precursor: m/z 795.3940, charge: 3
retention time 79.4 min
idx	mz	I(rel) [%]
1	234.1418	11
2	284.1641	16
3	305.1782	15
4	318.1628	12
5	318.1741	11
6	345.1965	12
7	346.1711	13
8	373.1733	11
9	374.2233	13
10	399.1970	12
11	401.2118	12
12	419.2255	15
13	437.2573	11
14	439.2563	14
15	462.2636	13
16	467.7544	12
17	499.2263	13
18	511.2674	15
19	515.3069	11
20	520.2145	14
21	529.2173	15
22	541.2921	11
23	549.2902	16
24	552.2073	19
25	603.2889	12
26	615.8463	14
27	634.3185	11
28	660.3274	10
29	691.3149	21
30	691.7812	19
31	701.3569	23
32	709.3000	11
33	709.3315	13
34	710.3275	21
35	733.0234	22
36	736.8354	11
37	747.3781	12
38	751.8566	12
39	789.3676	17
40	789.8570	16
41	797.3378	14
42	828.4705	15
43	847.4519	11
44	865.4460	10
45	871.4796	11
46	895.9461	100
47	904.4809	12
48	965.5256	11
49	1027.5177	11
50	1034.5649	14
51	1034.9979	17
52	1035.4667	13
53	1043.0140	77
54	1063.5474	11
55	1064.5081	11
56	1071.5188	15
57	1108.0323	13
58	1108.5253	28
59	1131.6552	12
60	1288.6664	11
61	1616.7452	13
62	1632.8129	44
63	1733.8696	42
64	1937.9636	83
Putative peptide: GLEFFGTIELASGGDKAGTDDKR
Match confidence: 0.90
Alternative assignments: -
Calculated monoisotopic mass: 2383.1656 Da
Bonds covered: 8 of 22
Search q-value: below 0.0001
Protein: Porin (SAMN05444388_101124, A0A1M5FVJ1)
Organism: Flavobacterium johnsoniae
Observed mass: 2383.160 Da
Fragment annotation: y6²⁺ at 346.1711; y7-NH3²⁺ at 373.1733; y3-NH3 at 401.2118; internal FGTI at 419.2255; y5 at 634.3185; y15-NH3²⁺ at 751.8566; b8 at 865.4460; y18²⁺ at 895.9461; y20²⁺ at 1043.0140; y16 at 1632.8129; y17 at 1733.8696; y19 at 1937.9636

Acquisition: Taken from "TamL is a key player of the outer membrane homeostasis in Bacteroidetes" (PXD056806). Sample organism: Flavobacterium johnsoniae. The digestion used trypsin. The peptides were measured on timsTOF Pro.